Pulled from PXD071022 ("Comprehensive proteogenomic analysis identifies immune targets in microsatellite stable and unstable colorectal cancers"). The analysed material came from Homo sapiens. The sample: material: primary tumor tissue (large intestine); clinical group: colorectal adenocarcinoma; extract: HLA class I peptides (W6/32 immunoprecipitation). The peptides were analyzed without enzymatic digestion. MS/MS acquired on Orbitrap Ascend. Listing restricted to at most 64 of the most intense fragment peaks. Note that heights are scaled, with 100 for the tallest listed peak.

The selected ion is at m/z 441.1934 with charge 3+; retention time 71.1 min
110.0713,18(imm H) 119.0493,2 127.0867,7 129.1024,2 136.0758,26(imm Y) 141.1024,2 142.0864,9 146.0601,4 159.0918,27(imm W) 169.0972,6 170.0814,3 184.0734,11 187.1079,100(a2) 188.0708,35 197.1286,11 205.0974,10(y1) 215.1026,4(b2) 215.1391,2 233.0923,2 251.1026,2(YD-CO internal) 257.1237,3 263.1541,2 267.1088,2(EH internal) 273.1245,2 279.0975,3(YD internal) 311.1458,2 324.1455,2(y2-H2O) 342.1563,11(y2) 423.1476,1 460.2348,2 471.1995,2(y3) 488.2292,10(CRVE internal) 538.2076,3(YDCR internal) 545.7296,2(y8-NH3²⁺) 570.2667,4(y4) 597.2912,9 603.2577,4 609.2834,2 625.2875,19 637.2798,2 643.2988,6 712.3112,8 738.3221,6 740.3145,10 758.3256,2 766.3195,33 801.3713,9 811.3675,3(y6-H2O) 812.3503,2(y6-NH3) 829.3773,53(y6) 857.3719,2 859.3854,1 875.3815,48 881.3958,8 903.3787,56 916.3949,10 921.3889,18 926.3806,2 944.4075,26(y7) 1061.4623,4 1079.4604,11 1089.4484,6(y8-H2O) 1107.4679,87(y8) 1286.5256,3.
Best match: DVYDCRVEHW - almost certain
Molecular formula: C58H80N16O18S | Monoisotopic mass: 1320.5557 Da | Mass error: +2.0 ppm | Neutral mass: 1320.558 Da